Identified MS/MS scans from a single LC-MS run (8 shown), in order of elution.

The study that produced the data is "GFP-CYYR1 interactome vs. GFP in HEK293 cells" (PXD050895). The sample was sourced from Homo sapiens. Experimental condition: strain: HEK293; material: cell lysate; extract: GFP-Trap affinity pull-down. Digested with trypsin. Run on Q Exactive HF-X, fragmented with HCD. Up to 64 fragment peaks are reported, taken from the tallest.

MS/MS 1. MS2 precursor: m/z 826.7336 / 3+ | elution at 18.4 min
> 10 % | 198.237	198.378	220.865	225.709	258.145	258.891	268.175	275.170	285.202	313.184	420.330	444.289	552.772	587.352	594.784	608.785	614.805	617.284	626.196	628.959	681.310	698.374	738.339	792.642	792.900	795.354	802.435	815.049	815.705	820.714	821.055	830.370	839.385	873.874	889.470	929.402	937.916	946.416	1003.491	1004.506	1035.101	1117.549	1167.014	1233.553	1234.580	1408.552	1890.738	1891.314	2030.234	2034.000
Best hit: KRPFEESETEQNNSSQPSKQK
Assignment confidence: 99%
Formula: C102H164N32O40
Intensity explained: 62%
From protein: Leucine-rich repeat-containing protein 42 (LRRC42, Q9Y546)
Fragment ions: 258.15 -> y2-NH3 | 268.18 -> b2-NH3 | 275.17 -> y2 | 285.20 -> b2 | 313.18 -> internal-PSK | 552.77 -> b9++ | 587.35 -> y5 | 608.79 -> b10-NH3++ | 614.81 -> y11-NH3++ | 617.28 -> b10++ | 681.31 -> b11++ | 698.37 -> y6-NH3 | 738.34 -> b12++ | 795.35 -> b13++ | 802.44 -> y7 | 820.71 -> precursor-H2O+++ | 821.06 -> precursor-NH3+++ | 830.37 -> b14-NH3++ | 873.87 -> b15-NH3++ | 889.47 -> y8 | 937.92 -> b16-NH3++ | 946.42 -> b16++ | 1003.49 -> b8 | 1117.55 -> y10 | 1167.01 -> y20-NH3++ | 1233.55 -> b10

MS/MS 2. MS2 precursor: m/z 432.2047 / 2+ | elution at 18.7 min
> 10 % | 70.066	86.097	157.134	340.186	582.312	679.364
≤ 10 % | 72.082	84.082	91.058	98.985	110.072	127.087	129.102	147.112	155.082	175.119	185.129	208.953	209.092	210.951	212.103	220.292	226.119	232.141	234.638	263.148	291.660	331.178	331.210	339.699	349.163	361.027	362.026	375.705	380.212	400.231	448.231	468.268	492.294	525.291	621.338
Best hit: ASSSMGAPR
Assignment confidence: 90%
Formula: C33H58N12O13S
Intensity explained: 10%
From protein: Zinc finger CCCH domain-containing protein 7B (ZC3H7B, Q9UGR2)
Fragment ions: 70.07 -> imm. P | 175.12 -> y1 | 400.23 -> y4

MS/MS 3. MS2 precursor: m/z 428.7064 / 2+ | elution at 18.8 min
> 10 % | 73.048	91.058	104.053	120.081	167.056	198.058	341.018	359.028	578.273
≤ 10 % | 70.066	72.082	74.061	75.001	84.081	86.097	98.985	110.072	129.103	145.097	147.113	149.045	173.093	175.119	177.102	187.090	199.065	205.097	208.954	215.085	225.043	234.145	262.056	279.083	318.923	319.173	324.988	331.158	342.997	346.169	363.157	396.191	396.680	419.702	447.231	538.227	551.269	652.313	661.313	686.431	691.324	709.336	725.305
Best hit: FGTSETSK
Assignment confidence: 90%
Formula: C36H57N9O15
Intensity explained: 15%
From protein: E3 SUMO-protein ligase RanBP2 (RANBP2, P49792)
Fragment ions: 74.06 -> imm. T | 84.08 -> imm. K-NH3 | 120.08 -> imm. F | 129.10 -> y1-H2O | 147.11 -> y1 | 177.10 -> a2 | 205.10 -> b2 | 234.15 -> y2 | 346.17 -> y7-H2O++ | 419.70 -> precursor-H2O++ | 551.27 -> y5 | 652.31 -> y6 | 691.32 -> y7-H2O | 709.34 -> y7
Probable co-eluting peptide: MM[+15.9949]MQSGR, charge 2, m/z 428.68; its peaks: 175.12 -> y1 | 279.08 -> b2 | 319.17 -> y3 | 447.23 -> y4 | 578.27 -> y5 | 725.31 -> y6

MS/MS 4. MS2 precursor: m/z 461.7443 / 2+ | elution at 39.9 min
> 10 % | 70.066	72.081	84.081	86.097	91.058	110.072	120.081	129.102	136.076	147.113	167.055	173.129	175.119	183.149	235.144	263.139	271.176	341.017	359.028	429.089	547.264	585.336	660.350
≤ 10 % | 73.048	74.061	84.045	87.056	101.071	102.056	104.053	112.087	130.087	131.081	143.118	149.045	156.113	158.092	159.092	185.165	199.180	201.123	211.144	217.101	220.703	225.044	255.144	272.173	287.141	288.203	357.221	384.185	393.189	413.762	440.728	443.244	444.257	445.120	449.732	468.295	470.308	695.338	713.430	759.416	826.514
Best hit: YVLCTAPR
Assignment confidence: 99%
Formula: C41H67N11O11S
Intensity explained: 46%
From protein: DNA replication licensing factor MCM3 (MCM3, P25205)
Fragment ions: 70.07 -> imm. P | 72.08 -> imm. V | 74.06 -> imm. T | 86.10 -> imm. L/I | 112.09 -> imm. R-NH3 | 136.08 -> imm. Y | 158.09 -> y1-NH3 | 175.12 -> y1 | 217.10 -> internal-LC | 235.14 -> a2 | 255.14 -> y2-NH3 | 263.14 -> b2 | 272.17 -> y2 | 444.26 -> y4 | 547.26 -> y5 | 660.35 -> y6 | 759.42 -> y7

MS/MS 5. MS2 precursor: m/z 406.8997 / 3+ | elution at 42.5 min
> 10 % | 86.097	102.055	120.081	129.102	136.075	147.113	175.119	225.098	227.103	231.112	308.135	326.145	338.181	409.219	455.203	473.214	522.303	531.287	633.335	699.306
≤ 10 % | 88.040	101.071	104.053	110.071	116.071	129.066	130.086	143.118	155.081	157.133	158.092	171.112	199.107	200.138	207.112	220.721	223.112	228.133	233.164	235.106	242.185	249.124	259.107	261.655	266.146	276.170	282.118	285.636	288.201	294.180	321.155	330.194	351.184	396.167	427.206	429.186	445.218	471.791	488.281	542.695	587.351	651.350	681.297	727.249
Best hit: EFGLLKPTSAR
Assignment confidence: 90%
Formula: C55H91N15O16
Intensity explained: 31%
From protein: Zinc finger protein 638 (ZNF638, Q14966)
Fragment ions: 86.10 -> imm. L/I | 102.06 -> a1 | 120.08 -> imm. F | 158.09 -> y1-NH3 | 175.12 -> y1 | 249.12 -> a2 | 259.11 -> b2-H2O | 266.15 -> y5++ | 330.19 -> y6++ | 471.79 -> y9++ | 531.29 -> y5
Probable co-eluting peptide: SHTFPELAYR, charge 3, m/z 407.54; its peaks: 225.10 -> b2 | 326.15 -> b3 | 338.18 -> y2 | 409.22 -> y3 | 473.21 -> b4 | 522.30 -> y4 | 699.31 -> b6

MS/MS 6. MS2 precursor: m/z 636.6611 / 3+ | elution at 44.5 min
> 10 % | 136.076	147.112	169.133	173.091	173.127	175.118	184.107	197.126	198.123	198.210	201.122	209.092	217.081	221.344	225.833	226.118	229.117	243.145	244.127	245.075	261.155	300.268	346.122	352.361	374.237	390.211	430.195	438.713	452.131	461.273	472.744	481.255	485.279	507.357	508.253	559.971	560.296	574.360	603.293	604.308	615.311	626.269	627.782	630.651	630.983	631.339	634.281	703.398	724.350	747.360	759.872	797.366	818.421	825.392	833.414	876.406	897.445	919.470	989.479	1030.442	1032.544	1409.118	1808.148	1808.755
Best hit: NKFKNEDLTDELSLNK
Assignment confidence: 99%
Formula: C82H134N22O30
Intensity explained: 58%
From protein: Dual specificity protein kinase TTK (TTK, P33981)
Fragment ions: 147.11 -> y1 | 173.13 -> internal-LS-CO | 201.12 -> internal-LS | 217.08 -> internal-TD | 226.12 -> b2-NH3 | 229.12 -> internal-DL | 243.15 -> b2 | 244.13 -> y2-NH3 | 245.08 -> internal-ED | 261.16 -> y2 | 346.12 -> internal-TDE | 374.24 -> y3 | 390.21 -> b3 | 430.20 -> b7-NH3++ | 438.71 -> b7++ | 461.27 -> y4 | 574.36 -> y5 | 603.29 -> b10++ | 630.65 -> precursor-H2O+++ | 630.98 -> precursor-NH3+++ | 703.40 -> y6 | 724.35 -> b12++ | 759.87 -> y13++ | 818.42 -> y7 | 833.41 -> y14++ | 876.41 -> b7 | 919.47 -> y8 | 1032.54 -> y9

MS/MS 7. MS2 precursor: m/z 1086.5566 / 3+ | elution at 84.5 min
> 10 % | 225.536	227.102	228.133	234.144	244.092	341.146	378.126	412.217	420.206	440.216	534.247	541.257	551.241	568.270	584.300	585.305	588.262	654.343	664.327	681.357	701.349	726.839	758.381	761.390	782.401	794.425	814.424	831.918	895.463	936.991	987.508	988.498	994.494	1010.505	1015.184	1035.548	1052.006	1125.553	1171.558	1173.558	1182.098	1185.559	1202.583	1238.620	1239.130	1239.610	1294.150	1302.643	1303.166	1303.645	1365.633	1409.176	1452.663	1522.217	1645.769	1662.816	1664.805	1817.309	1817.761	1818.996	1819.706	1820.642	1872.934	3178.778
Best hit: ITPENVQIIFDDPLPISYSQPEKVNGESK
Assignment confidence: 99%
Formula: C146H229N35O49
Intensity explained: 62%
From protein: Ankyrin repeat domain-containing protein 17 (ANKRD17, O75179)
Fragment ions: 227.10 -> internal-PE | 228.13 -> internal-VQ | 234.14 -> y2 | 244.09 -> internal-EN | 341.15 -> internal-PEN | 378.13 -> internal-FDD | 420.21 -> y4 | 534.25 -> y5 | 568.27 -> internal-PENVQ | 654.34 -> b6 | 681.36 -> internal-PENVQI | 726.84 -> y13++ | 782.40 -> b7 | 831.92 -> y15++ | 936.99 -> y17++ | 987.51 -> y9 | 994.49 -> y18++ | 1052.01 -> y19++ | 1125.55 -> y20++ | 1173.56 -> y21-NH3++ | 1182.10 -> y21++ | 1185.56 -> y11-NH3 | 1202.58 -> y11 | 1238.62 -> y22++ | 1239.13 -> y22++ isotope | 1294.15 -> y23-NH3++ | 1302.64 -> y23++ | 1365.63 -> y12 | 1452.66 -> y13 | 1645.77 -> y15-NH3 | 1662.82 -> y15 | 1872.93 -> y17

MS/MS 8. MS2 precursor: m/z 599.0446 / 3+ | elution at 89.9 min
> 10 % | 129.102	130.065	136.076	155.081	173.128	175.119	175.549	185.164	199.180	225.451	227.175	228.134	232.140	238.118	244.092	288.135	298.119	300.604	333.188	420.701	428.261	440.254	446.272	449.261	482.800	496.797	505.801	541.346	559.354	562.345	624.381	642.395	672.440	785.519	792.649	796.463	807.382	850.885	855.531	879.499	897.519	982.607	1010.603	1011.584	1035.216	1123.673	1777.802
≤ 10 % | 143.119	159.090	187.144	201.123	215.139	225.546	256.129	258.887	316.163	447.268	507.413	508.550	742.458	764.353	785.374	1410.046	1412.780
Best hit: LRASITPGTILIILTGR
Assignment confidence: 99%
Formula: C81H147N23O22
Intensity explained: 69%
From protein: Large ribosomal subunit protein eL6 (RPL6, Q02878)
Fragment ions: 155.08 -> internal-PG | 173.13 -> internal-SI-CO | 175.12 -> y1 | 187.14 -> internal-IT-CO | 199.18 -> internal-IL-CO | 201.12 -> internal-SI | 215.14 -> internal-IT | 227.18 -> internal-IL | 232.14 -> y2 | 238.12 -> internal-TPG-H2O | 256.13 -> internal-TPG | 316.16 -> y3-NH3 | 333.19 -> y3 | 428.26 -> b4 | 440.25 -> b9-H2O++ | 446.27 -> y4 | 449.26 -> b9++ | 496.80 -> b10-H2O++ | 505.80 -> b10++ | 541.35 -> b5 | 559.35 -> y5 | 562.35 -> b11++ | 624.38 -> b6-H2O | 642.40 -> b6 | 672.44 -> y6 | 785.52 -> y7 | 796.46 -> b8 | 879.50 -> b9-H2O | 897.52 -> b9 | 982.61 -> a10 | 1010.60 -> b10 | 1123.67 -> b11